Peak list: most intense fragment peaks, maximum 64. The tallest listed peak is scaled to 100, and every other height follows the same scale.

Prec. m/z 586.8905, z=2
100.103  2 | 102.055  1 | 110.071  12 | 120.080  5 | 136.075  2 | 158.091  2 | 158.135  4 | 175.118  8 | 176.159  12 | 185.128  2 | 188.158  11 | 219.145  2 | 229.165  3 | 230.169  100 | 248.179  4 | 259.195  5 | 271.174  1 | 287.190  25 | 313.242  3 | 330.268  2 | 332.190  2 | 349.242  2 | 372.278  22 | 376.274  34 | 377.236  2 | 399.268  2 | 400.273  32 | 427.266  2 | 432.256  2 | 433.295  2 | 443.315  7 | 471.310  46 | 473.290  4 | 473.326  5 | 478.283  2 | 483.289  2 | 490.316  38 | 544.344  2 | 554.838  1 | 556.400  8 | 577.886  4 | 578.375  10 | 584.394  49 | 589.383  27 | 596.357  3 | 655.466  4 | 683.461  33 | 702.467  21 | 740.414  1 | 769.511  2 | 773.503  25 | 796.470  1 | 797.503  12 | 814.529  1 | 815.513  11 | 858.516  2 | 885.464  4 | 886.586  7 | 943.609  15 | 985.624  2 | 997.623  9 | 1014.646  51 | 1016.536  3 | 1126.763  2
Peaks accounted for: 230.17 cleaved tag | 584.39 b4 | 471.31 b3 | 490.32 y2 | 376.27 y1 | 683.46 b5 | 400.27 b2 | 589.38 y3 | 287.19 b1 | 773.50 y5 | 372.28 a2 | 702.47 y4 | 797.50 b6 | 578.38 precursor-NH3^2+ | 556.40 a4 | 443.32 a3 | 886.59 y6 | 259.20 a1 | 473.29 y2-NH3 | 577.89 precursor-H2O^2+ | 655.47 a5 | 185.13 int(LA) | 769.51 a6
Call: [TMT6plex]-GLALVNK[TMT6plex], 99%
Modified residues: a TMT 6/10/11-plex tag on the N-terminus and a TMT 6/10/11-plex tag on K7
Molecular formula: C48[13C]8H99N11[15N]2O13
Precursor error: -2.5 ppm
Bonds covered: 6 of 6
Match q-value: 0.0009
Taxon: Nematostella vectensis
Observed mass: 1171.766 Da

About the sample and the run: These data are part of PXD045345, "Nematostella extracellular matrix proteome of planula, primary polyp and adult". In terms of species, the sample is from Nematostella vectensis. Recorded for this sample: material: decellularized mesoglea (extracellular matrix). Protein digestion was performed with trypsin. Recorded on Q Exactive.